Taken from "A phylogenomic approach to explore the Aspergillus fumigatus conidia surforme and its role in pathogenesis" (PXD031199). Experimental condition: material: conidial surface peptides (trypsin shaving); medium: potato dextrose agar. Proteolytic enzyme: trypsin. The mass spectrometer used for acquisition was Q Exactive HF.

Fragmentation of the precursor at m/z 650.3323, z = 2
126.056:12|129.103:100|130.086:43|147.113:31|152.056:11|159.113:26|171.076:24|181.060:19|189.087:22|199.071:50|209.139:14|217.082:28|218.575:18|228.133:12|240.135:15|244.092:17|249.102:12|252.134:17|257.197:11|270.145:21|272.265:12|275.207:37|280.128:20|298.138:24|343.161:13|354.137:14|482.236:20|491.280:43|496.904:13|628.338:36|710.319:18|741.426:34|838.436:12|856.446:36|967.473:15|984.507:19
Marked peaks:
129.103 y1-H2O
130.086 y1-NH3
147.113 y1
189.087 a2
199.071 b2-H2O
217.082 b2
228.133 VQ internal
244.092 QD internal
257.197 y2-H2O
275.207 y2
298.138 b3-H2O
343.161 VQD internal
354.137 HSE internal
482.236 HSEK internal
491.280 y4
628.338 y5
741.426 y6
838.436 y7-H2O
856.446 y7
967.473 y8-NH3
984.507 y8
Candidate: ESVQDLHSEKK
Confidence in the match: 0.99
Alternative assignments: none found
Modified residues: none; Error: +2.6 ppm; Matched intensity: 71%; Bonds covered: 8 of 10; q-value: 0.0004